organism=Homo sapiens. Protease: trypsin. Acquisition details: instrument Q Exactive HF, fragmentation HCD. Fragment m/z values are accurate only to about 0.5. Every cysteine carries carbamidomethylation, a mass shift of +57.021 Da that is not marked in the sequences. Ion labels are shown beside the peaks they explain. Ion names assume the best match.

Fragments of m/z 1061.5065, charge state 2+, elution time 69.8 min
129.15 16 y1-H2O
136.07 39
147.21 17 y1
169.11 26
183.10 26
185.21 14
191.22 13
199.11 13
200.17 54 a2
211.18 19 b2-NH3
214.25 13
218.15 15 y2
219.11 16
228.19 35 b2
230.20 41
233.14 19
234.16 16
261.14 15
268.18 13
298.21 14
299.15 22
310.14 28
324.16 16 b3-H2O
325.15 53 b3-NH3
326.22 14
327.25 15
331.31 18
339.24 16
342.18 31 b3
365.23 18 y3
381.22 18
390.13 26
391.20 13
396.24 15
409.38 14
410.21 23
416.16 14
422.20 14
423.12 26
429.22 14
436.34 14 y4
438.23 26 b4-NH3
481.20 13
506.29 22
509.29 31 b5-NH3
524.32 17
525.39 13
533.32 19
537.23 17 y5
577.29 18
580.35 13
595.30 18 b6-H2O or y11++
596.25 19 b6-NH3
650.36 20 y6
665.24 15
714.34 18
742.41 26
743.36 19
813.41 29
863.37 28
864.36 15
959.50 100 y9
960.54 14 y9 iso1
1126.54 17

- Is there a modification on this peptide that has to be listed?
  No, nothing to report.

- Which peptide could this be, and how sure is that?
  QVNLASCCVMPPDLTAFAK
ID confidence: secure, 99%

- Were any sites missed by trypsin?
  Count: 0.

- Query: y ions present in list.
  y1, y2, y3, y4, y5, y6 and y9.